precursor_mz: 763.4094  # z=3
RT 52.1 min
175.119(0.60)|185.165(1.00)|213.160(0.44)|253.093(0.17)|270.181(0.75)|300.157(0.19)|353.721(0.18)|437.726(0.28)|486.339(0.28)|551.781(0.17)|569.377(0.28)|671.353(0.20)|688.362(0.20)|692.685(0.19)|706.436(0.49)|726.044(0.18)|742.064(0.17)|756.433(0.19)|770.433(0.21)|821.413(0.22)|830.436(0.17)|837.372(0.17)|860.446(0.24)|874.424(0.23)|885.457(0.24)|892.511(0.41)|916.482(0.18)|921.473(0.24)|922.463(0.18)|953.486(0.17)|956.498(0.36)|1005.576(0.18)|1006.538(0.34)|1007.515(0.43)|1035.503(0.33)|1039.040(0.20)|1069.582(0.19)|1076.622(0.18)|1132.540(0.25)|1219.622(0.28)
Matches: {"IVGIGEHDVDLALADHM(ox)VVLR": "99%"}
Formula: C100H166N28O31S | Explained intensity: 66% | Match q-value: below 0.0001 | Measured neutral mass: 2287.206 Da | Residues the ladder does not order: I1-V2, G5-E6, H7-D8, V9-D10, L11-A12, H16-M17, V18-L20
Fragment assignments: [(175.119, "y1"), (185.165, "a2"), (213.160, "b2"), (253.093, "int(HD)"), (270.181, "b3"), (300.157, "int(IGE)"), (486.339, "y4"), (569.377, "y5-CH4SO"), (692.685, "y19+++"), (706.436, "y6-CH4SO"), (770.433, "y6"), (821.413, "b8"), (860.446, "y15++"), (885.457, "y7"), (921.473, "y17-CH4SO++"), (953.486, "y17++"), (956.498, "y8"), (1007.515, "a10"), (1035.503, "b10"), (1069.582, "y9"), (1076.622, "y10-CH4SO"), (1219.622, "b12")]

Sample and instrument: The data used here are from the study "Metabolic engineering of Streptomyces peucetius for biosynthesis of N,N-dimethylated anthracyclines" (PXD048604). Organism of origin: Streptomyces peucetius subsp. caesius. Cleaved with trypsin. Tandem mass spectra were obtained on Q Exactive HF by means of HCD fragmentation.